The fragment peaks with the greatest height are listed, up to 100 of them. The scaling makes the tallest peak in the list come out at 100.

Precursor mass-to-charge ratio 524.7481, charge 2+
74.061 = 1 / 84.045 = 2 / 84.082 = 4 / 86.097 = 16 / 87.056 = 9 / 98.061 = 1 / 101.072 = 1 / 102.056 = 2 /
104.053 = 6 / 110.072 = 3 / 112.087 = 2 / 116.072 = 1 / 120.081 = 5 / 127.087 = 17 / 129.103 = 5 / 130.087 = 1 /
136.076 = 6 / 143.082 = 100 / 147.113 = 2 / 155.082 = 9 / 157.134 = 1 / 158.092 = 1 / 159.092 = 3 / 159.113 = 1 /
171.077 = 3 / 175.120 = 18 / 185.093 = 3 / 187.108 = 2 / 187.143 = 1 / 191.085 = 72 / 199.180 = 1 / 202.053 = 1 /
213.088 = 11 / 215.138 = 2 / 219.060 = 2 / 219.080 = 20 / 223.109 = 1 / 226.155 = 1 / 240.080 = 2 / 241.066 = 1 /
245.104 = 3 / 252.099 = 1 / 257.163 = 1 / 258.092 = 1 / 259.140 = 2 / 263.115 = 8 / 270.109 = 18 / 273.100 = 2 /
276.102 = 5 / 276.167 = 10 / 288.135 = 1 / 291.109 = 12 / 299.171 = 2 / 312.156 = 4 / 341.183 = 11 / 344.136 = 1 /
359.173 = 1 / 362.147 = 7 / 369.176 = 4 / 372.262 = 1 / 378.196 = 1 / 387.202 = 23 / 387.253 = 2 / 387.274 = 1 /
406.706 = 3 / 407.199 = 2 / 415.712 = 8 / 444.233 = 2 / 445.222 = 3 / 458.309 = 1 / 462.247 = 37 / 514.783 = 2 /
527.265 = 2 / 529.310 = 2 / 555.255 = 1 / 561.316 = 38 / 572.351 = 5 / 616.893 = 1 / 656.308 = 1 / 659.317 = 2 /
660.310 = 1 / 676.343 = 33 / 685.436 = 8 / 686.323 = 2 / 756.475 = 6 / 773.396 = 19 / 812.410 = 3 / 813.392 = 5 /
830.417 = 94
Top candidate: SMGPDVWTR (99%)
Matched intensity: 64%
Bond coverage: 7 of 8
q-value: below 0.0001
Residues whose order the peaks leave open: S1-M2
Assigned peaks: 175.120 [y_1]; 276.167 [y_2]; 462.247 [y_3]; 561.316 [y_4]; 676.343 [y_5]; 773.396 [y_6]; 387.202 [y_6 2+]; 830.417 [y_7]; 415.712 [y_7 2+]; 219.080 [b_2]; 276.102 [b_3]; 158.092 [y_1-NH3]; 259.140 [y_2-NH3]; 444.233 [y_3-H2O]; 445.222 [y_3-NH3]; 659.317 [y_5-NH3]; 378.196 [y_6-H2O 2+]; 812.410 [y_7-H2O]; 813.392 [y_7-NH3]; 406.706 [y_7-H2O 2+]; 407.199 [y_7-NH3 2+]; 258.092 [b_3-H2O]; 191.085 [a_2]; 127.087 [int GP-CO]; 155.082 [int GP]; 185.093 [int PD-CO]; 213.088 [int PD]; 270.109 [int GPD]; 288.135 [int WT]; 312.156 [int PDV]; 369.176 [int GPDV]; 74.061 [immonium T]; 104.053 [immonium M]; 112.087 [immonium R-NH3]; 159.092 [immonium W]

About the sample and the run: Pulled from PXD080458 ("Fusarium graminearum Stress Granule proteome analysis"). Material from Fusarium graminearum was analysed. Conditions of this sample: extract: stress granule-enriched fraction. The protease used was trypsin. The mass spectrometer used for acquisition was Q Exactive.